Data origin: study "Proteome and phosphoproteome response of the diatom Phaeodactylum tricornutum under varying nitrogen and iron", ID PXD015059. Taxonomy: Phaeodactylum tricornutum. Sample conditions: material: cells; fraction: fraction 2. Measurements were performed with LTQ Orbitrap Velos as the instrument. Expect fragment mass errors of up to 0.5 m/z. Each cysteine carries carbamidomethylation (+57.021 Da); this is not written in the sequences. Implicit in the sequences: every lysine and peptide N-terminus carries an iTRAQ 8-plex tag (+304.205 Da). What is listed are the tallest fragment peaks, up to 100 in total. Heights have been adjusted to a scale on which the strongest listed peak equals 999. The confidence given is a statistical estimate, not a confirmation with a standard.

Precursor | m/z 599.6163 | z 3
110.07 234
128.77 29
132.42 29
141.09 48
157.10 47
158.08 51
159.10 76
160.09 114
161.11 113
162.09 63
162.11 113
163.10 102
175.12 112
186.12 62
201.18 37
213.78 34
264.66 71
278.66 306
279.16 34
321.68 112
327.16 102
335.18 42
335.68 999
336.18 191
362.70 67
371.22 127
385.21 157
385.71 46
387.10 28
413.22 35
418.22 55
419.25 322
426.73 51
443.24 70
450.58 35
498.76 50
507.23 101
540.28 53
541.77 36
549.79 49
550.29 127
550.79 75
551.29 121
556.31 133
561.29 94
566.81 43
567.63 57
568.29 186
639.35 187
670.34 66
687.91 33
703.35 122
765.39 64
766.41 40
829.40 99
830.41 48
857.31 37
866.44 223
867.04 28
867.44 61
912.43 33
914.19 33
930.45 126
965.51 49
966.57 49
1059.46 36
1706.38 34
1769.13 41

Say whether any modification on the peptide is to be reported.
Yes, this peptide has oxidation on M6 and oxidation on M12.

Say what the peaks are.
[(175.12, "y1+"), (556.31, "y4+"), (278.66, "y4++"), (335.18, "y5++"), (385.71, "y6++"), (930.45, "y7+"), (567.63, "y9++"), (157.10, "y1-H2O+"), (158.08, "y1-NH3+"), (912.43, "y7-H2O+"), (1059.46, "y8-H2O+"), (443.24, "b2-H2O+"), (703.35, "b5-NH3+")]

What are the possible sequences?
  VGSDGM(+15.99)CTLFSM(+15.99)R (firm)